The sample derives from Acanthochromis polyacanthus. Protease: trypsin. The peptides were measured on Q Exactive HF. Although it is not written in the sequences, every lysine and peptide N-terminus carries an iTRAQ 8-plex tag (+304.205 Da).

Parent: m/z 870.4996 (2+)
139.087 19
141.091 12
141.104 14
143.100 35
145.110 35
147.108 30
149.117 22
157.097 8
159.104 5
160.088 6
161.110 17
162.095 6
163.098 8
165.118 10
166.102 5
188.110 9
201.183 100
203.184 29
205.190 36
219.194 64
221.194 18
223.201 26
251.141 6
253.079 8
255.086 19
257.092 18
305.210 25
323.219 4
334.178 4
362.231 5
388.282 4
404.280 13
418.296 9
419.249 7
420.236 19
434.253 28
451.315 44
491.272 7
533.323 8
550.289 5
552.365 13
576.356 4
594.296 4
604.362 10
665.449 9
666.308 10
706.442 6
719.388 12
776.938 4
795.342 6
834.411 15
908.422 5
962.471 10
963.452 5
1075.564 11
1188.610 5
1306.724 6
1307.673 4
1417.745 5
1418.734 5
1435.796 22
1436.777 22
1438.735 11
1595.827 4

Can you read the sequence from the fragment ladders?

From precursor m/z 870.4996 and charge 2+, the neutral mass comes to 1738.985 Da.

The y ions, taken from the C-terminus, build up from water plus a proton (19.018):
y1 451.315: +432.297 = K(+304.21)
y2 552.365: +101.050 = T
y3 665.449: +113.084 = L/I
MH+ minus the last y ion: 1074.54 = an unassigned stretch

The b-ion series, read from the N-terminus, with a start of 1.007 (one proton):
b1 434.253: +433.246 = E with the terminal +304.21
b2 491.272: +57.019 = G
b3 604.362: +113.090 = L/I
b4 719.388: +115.026 = D
b5 834.411: +115.023 = D
b6 962.471: +128.060 = Q
b7 1075.564: +113.093 = L/I
Difference between MH+ less water and the last b ion: 646.42 = an unassigned stretch

It matches EGLDDQLLTK, which is 1738.993 Da by calculation. The ladders do not distinguish L from I.

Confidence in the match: 99%
Labelled peaks: 451.315 y1 +K, 552.365 y2 +T, 665.449 y3 +L, 434.253 b1 +E, 491.272 b2 +G, 604.362 b3 +L, 719.388 b4 +D, 834.411 b5 +D, 962.471 b6 +Q, 1075.564 b7 +L, 576.356 a3, 305.210 whole tag